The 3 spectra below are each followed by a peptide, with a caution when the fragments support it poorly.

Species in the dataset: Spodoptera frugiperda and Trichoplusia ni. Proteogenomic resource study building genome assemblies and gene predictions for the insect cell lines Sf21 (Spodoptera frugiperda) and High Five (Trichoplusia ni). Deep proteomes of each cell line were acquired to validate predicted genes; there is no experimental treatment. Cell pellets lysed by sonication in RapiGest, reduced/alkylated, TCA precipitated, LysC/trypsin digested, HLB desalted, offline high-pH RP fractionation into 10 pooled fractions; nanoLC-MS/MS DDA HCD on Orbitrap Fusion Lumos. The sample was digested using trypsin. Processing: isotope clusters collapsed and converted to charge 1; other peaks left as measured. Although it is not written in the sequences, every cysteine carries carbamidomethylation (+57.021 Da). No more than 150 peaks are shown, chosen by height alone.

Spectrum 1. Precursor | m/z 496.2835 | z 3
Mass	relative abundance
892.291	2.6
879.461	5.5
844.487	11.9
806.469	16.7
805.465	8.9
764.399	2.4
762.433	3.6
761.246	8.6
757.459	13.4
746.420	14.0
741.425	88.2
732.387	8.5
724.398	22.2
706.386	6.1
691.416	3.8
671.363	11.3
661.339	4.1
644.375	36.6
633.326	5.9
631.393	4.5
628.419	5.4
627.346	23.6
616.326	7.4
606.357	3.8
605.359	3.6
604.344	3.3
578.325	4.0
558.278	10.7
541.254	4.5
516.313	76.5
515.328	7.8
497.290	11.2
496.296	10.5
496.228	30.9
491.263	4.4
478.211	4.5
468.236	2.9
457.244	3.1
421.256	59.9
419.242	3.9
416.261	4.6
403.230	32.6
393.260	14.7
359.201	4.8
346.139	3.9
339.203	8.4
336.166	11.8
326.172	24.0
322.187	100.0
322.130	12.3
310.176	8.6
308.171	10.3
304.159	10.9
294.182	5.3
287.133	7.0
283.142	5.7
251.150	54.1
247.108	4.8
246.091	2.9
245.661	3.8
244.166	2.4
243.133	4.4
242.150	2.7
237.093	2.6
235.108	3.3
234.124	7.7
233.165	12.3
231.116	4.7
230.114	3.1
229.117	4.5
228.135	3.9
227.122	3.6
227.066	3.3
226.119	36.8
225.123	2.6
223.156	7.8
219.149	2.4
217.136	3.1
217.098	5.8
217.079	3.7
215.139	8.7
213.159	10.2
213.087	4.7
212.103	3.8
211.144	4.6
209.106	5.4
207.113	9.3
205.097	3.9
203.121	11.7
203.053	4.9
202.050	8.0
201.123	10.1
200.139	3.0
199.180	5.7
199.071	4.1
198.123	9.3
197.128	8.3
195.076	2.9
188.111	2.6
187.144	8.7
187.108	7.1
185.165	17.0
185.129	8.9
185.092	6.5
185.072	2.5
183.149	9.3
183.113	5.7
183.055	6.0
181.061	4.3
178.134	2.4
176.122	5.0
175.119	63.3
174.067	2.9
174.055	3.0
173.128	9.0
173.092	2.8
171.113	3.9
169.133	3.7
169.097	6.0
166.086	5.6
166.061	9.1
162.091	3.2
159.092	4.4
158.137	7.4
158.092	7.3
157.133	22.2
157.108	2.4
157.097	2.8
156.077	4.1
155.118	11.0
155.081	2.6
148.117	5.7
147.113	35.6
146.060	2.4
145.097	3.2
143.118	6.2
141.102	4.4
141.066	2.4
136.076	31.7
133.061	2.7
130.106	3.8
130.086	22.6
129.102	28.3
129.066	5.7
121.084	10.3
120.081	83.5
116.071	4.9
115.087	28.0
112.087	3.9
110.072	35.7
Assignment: LHAVPLDPQLVER
Probability correct: 0.50
Close rivals: LHAVPIDPQLVER (0.50)
Leucine and isoleucine cannot be told apart here.
Assignments, taking the likeliest candidate:
* 110.072 = imm H
* 112.087 = imm R-NH3
* 143.118 = internal-AV-CO
* 157.108 = y1-H2O
* 158.092 = y1-NH3
* 169.133 = internal-VP-CO
* 171.113 = internal-AV
* 175.119 = y1
* 176.122 = y1 iso1
* 183.149 = internal-PL-CO
* 185.092 = internal-DP-CO
* 185.165 = internal-LV-CO
* 197.128 = internal-VP
* 198.123 = internal-PQ-CO
* 201.123 = internal-LD-CO
* 209.106 = internal-HA
* 211.144 = internal-PL
* 213.087 = internal-DP
* 213.159 = internal-LV
* 223.156 = a2
* 226.119 = internal-PQ
* 227.122 = internal-PQ iso1
* 229.117 = internal-LD
* 242.150 = internal-QL
* 251.150 = b2
* 287.133 = y2-NH3
* 304.159 = y2
* 308.171 = internal-HAV
* 322.187 = b3
* 326.172 = internal-PLD
* 339.203 = internal-PQL
* 393.260 = a4
* 403.230 = y3
* 421.256 = b4
* 516.313 = y4
* 627.346 = y5-NH3
* 631.393 = b6
* 644.375 = y5
* 724.398 = y6-NH3
* 741.425 = y6
* 746.420 = b7

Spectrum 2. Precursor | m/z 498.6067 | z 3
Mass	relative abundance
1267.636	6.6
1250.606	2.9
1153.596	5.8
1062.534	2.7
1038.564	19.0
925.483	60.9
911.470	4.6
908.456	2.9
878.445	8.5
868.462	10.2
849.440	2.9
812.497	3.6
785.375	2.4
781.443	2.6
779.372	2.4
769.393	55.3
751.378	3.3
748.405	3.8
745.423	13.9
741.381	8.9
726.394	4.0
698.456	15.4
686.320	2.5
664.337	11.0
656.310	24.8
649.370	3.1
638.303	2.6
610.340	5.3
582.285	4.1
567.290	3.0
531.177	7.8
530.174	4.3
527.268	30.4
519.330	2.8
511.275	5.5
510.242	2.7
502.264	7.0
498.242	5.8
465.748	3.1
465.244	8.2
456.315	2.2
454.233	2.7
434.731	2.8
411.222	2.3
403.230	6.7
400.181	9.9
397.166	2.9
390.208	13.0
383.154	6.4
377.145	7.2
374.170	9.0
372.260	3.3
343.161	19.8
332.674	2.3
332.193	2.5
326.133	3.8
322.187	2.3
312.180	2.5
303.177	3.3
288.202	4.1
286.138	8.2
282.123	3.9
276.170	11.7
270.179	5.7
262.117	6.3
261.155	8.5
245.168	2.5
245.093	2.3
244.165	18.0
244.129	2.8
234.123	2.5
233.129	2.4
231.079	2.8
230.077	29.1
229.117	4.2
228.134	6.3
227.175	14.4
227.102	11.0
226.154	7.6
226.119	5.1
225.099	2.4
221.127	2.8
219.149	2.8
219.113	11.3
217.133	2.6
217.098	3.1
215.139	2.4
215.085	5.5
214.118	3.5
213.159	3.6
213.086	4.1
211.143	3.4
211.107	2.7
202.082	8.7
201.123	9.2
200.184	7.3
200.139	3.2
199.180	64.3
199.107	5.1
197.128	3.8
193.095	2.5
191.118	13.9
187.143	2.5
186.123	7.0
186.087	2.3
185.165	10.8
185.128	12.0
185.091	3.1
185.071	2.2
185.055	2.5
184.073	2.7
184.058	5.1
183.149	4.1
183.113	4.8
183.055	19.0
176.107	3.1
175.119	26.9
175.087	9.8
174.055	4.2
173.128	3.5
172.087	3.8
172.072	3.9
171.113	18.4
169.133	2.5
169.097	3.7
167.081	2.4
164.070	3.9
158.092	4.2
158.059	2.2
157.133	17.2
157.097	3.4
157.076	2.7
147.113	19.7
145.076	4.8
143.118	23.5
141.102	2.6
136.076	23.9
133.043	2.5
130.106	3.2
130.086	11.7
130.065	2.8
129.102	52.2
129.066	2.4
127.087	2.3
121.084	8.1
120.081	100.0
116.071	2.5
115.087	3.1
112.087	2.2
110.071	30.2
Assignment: LLNDLGVLEHSQR
Probability correct: 0.99
Close rivals: none found
Mods: none; Calculated monoisotopic mass: 1492.7998 Da; Bond coverage: 11 of 12; Stretches of unproven order: none
Assignments:
* 110.071 = imm H
* 112.087 = imm R-NH3
* 158.092 = y1-NH3
* 175.119 = y1
* 199.180 = a2
* 200.184 = a2 iso1
* 227.175 = b2
* 270.179 = internal-LGV
* 286.138 = internal-DLG
* 303.177 = y2
* 343.161 = internal-LND
* 390.208 = y3
* 400.181 = internal-NDLG
* 434.731 = y7(2+)
* 510.242 = y4-NH3
* 511.275 = y9-NH3(2+)
* 527.268 = y4
* 638.303 = y5-H2O
* 656.310 = y5
* 751.378 = y6-H2O
* 769.393 = y6
* 868.462 = y7
* 908.456 = y8-NH3
* 925.483 = y8
* 1038.564 = y9
* 1153.596 = y10
* 1250.606 = y11-NH3
* 1267.636 = y11

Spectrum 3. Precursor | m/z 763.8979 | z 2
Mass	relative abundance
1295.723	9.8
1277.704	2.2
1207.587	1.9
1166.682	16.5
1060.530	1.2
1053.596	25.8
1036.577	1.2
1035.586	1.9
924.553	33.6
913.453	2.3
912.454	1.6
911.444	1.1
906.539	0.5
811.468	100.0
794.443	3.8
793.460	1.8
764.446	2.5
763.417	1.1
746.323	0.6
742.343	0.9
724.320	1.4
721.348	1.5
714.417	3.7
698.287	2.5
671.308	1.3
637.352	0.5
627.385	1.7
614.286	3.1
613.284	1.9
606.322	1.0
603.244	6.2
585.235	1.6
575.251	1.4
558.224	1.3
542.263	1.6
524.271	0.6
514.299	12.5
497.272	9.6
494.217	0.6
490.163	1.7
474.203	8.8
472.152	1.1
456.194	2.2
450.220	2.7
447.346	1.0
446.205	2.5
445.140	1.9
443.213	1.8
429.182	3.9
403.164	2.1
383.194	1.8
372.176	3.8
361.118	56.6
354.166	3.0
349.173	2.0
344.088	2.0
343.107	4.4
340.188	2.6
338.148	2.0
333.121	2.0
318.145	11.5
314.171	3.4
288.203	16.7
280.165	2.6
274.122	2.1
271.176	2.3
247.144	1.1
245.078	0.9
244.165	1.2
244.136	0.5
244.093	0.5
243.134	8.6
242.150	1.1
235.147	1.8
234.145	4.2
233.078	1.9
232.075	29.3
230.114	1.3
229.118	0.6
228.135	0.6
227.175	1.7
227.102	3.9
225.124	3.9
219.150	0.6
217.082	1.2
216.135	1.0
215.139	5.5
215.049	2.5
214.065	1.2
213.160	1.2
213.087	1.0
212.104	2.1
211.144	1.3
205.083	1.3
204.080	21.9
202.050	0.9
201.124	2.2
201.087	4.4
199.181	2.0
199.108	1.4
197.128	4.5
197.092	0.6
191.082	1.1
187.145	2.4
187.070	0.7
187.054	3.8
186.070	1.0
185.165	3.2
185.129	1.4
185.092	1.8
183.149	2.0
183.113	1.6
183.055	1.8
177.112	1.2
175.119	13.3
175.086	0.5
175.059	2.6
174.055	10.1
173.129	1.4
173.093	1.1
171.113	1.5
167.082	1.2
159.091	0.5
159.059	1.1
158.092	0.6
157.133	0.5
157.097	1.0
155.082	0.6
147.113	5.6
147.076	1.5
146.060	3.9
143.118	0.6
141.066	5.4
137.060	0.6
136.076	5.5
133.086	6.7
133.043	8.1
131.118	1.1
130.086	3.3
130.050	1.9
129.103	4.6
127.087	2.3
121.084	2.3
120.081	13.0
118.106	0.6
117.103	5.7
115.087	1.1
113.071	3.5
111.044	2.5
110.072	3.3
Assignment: CAELELPSLPEIR
Probability correct: 0.99
Close rivals: none found
Mods: only the fixed ones; Calculated monoisotopic mass: 1525.7810 Da; Bond coverage: 10 of 12; Stretches of unproven order: C1-A2, P10-E11
Assignments:
* 133.043 = a1
* 157.097 = internal-PS-CO
* 158.092 = y1-NH3
* 167.082 = internal-PS-H2O
* 173.093 = internal-AE-CO
* 173.129 = internal-SL-CO
* 175.119 = y1
* 183.113 = internal-SL-H2O
* 183.149 = internal-LP-CO
* 185.092 = internal-PS
* 199.108 = internal-PE-CO
* 201.087 = internal-AE
* 201.124 = internal-SL
* 204.080 = a2
* 205.083 = a2 iso1
* 211.144 = internal-LP
* 214.065 = b2-H2O
* 215.139 = internal-EL-CO
* 225.124 = internal-EL-H2O
* 227.102 = internal-PE
* 232.075 = b2
* 233.078 = b2 iso1
* 243.134 = internal-EL
* 244.136 = internal-EL iso1
* 271.176 = y2-NH3
* 288.203 = y2
* 314.171 = internal-AEL
* 333.121 = a3
* 340.188 = internal-ELP
* 343.107 = b3-H2O
* 354.166 = internal-ELE-H2O
* 361.118 = b3
* 372.176 = internal-ELE
* 443.213 = internal-AELE
* 446.205 = a4
* 456.194 = b4-H2O
* 474.203 = b4
* 497.272 = y4-NH3
* 514.299 = y4
* 524.271 = internal-PSLPE
* 575.251 = a5
* 585.235 = b5-H2O
* 603.244 = b5
* 627.385 = y5
* 637.352 = internal-PSLPEI
* 714.417 = y6
* 793.460 = y7-H2O
* 794.443 = y7-NH3
* 811.468 = y7
* 906.539 = y8-H2O
* 924.553 = y8
* 1035.586 = y9-H2O
* 1053.596 = y9
* 1166.682 = y10
* 1277.704 = y11-H2O
* 1295.723 = y11